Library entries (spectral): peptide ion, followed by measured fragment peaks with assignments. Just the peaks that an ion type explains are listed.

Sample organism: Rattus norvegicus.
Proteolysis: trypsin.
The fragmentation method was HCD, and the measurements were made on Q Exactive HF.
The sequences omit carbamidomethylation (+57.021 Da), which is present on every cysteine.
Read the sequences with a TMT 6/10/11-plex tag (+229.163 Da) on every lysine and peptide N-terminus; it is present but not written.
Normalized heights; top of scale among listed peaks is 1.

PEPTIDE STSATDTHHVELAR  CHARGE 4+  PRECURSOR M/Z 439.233
110.072: 1.00 imm H | 158.093: 0.18 y1-NH3 | 175.119: 0.88 y1 | 230.170: 0.27 cleaved tag | 317.202: 0.24 b1 | 359.240: 0.19 y3 | 362.709: 0.17 y6²⁺ | 418.249: 0.41 b2 | 431.237: 0.22 y7²⁺ | 481.763: 0.20 y8²⁺
487.274: 0.32 b3-H2O | 488.282: 0.43 y4 | 505.280: 0.54 b3 | 576.320: 0.34 b4 | 587.351: 0.45 y5 | 724.411: 0.76 y6
Confidence in the match: almost certain, 99%

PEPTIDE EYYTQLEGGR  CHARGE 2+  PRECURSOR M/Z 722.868
101.072: 0.10 imm Q | 112.087: 0.14 imm R-NH3 | 136.076: 0.10 imm Y | 158.093: 0.27 y1-NH3 | 175.119: 0.62 y1 | 215.115: 0.09 y2-NH3 | 230.171: 1.00 cleaved tag | 272.136: 0.16 y3-NH3 | 289.162: 0.57 y3 | 331.218: 0.19 a1
359.213: 0.50 b1 | 522.277: 0.22 b2 | 685.338: 0.22 b3 | 713.862: 0.31 p-H2O²⁺ | 760.396: 0.13 y7 | 786.385: 0.15 b4 | 914.445: 0.30 b5 | 923.462: 0.15 y8 | 1027.531: 0.18 b6 | 1086.530: 0.41 y9
1156.579: 0.28 b7 | 1270.605: 0.11 b9
Confidence in the match: almost certain, 99%

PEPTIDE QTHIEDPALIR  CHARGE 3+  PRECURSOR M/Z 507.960
101.071: 0.06 imm Q | 102.055: 0.06 imm E | 110.072: 1.00 imm H | 158.092: 0.07 y1-NH3 | 175.119: 0.30 y1 | 230.171: 0.28 cleaved tag | 298.672: 0.38 b3²⁺ | 355.213: 0.08 b4²⁺ | 459.276: 0.26 b2 | 477.248: 0.14 b6²⁺
568.340: 0.10 a3 | 569.378: 0.95 y5 | 596.336: 0.45 b3 | 684.404: 0.14 y6 | 813.450: 0.20 y7
Confidence in the match: almost certain, 99%